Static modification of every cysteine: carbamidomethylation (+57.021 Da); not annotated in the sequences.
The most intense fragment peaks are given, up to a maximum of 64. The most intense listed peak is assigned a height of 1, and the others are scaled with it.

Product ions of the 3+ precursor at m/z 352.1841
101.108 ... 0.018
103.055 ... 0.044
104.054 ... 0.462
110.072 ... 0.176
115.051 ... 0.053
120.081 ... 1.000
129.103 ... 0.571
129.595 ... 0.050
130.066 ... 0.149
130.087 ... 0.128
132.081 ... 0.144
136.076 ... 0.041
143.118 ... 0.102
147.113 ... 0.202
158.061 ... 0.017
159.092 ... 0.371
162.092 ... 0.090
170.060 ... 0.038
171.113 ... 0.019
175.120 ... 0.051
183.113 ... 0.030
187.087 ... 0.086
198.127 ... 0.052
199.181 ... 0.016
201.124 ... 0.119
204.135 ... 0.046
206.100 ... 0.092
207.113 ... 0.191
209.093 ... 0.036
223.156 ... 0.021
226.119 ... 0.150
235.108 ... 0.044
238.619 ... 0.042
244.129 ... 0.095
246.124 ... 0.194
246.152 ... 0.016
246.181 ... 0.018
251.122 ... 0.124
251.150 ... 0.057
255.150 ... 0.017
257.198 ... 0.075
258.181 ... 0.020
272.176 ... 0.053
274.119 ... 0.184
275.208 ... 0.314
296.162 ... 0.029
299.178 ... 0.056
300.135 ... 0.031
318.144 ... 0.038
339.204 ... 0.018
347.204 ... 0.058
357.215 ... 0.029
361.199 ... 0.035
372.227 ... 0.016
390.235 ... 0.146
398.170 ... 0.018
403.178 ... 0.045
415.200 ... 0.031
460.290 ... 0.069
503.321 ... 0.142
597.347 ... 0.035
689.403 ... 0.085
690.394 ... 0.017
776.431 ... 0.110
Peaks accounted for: y1 +K = 147.113; y2 +K = 275.208; y3 +D = 390.235; y4 +L = 503.321; y5 +W = 689.403; y6 +S = 776.431; y1-H2O = 129.103; y1-NH3 = 130.087; y2-H2O = 257.198; y2-NH3 = 258.181; y2-NH3++ = 129.595; y3-H2O = 372.227; a2 = 251.122; FS-CO internal = 207.113; FS internal = 235.108; DK internal = 244.129; SW-CO internal = 246.124; SW internal = 274.119; LDK internal = 357.215; WLD internal = 415.200; Imm-K = 101.108; Imm-M = 104.054; Imm-F = 120.081; Imm-W = 159.092
Best candidate: MFSWLDKK, probability 99%
Mass error: -1.2 ppm
Intensity explained: 67%
Bonds covered: 6 of 7
From protein: Small ribosomal subunit protein mS45 (mrps35, Q7SHB2)
Location: 74-81
Neutral mass: 1053.530 Da
Order not fixed by the main ion series: M1-F2

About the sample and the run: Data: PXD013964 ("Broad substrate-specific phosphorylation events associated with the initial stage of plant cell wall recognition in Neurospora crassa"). Material from Neurospora crassa was analysed. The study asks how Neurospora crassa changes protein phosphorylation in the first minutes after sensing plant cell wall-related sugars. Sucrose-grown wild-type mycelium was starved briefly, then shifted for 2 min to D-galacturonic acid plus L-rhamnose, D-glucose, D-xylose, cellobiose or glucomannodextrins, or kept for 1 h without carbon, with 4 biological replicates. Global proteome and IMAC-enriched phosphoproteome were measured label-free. The sample: strain: FGSC 2489; genotype: wild type; medium: Vogel's salts, pre-grown on 2% sucrose; treatment: cellobiose; dose: 0.5%; time: 2 minute. For digestion, trypsin was used. Acquired on Q Exactive.